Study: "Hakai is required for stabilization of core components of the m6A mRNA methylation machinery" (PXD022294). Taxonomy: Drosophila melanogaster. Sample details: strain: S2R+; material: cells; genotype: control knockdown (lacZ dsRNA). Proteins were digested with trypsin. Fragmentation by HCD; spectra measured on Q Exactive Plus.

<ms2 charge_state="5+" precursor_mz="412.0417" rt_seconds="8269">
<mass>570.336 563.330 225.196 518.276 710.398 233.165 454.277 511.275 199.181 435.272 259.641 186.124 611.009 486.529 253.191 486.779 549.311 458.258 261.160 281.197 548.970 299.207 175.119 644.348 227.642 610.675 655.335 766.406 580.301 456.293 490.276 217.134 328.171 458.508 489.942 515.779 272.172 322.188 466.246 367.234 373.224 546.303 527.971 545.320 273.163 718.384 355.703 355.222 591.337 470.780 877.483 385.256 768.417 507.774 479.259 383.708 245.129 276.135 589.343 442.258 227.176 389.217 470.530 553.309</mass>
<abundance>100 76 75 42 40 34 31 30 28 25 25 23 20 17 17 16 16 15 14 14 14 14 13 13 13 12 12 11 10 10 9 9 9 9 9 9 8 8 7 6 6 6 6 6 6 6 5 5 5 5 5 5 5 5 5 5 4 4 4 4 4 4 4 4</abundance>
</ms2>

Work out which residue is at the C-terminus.
R = arginine.

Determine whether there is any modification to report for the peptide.
Yes, it bears oxidation on M15.

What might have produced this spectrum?
LLGKLPFKEVYLHPM[Oxidation]VR (almost certain)

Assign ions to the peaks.
y1 = 175.119, y4 = 518.276, y4++ = 259.641, y5 = 655.335, y5++ = 328.171, y6 = 768.417, y7++ = 466.246, y8++ = 515.779, y9++ = 580.301, y10++ = 644.348, y12++ = 766.406, y12+++ = 511.275, y13+++ = 548.970, y15+++ = 610.675, b2 = 227.176, b7++ = 385.256, y4-CH4SO = 454.277, y4-CH4SO++ = 227.642, y5-CH4SO = 591.337, a2 = 199.181, internal LGK = 299.207, internal PFK = 373.224, y15+++ 13C = 611.009